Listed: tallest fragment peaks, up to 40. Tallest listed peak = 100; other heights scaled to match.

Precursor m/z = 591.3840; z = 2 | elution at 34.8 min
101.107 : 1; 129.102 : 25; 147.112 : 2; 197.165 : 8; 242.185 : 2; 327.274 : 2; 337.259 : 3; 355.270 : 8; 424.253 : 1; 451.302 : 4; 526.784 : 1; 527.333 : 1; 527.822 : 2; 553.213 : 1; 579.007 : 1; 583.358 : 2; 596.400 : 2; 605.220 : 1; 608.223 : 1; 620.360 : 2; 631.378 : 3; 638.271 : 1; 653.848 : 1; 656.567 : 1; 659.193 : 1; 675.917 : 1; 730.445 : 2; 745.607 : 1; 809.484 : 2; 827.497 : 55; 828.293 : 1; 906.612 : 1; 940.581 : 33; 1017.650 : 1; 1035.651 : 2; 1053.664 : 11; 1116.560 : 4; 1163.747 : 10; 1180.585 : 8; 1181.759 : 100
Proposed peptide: KILPVGGIKEK - firm
Modifications: none
Theoretical neutral mass: 1180.7543 Da
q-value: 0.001
Taxon: Homo sapiens
Neutral mass: 1180.753 Da
Peak labels: 101.107 is a1; 129.102 is y1-H2O; 147.112 is y1; 242.185 is b2; 327.274 is a3; 337.259 is b3-H2O; 355.270 is b3; 424.253 is internal PVGGI; 527.333 is y10(2+); 631.378 is y6; 730.445 is y7; 809.484 is y8-H2O; 827.497 is y8; 906.612 is b9; 940.581 is y9; 1017.650 is b10-H2O; 1035.651 is b10; 1053.664 is y10; 1181.759 is parent

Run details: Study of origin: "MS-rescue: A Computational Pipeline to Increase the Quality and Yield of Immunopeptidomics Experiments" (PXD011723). Sample: Homo sapiens. Was there a digestion step? No, the peptides were measured without protease treatment. Recorded on Orbitrap Fusion Lumos.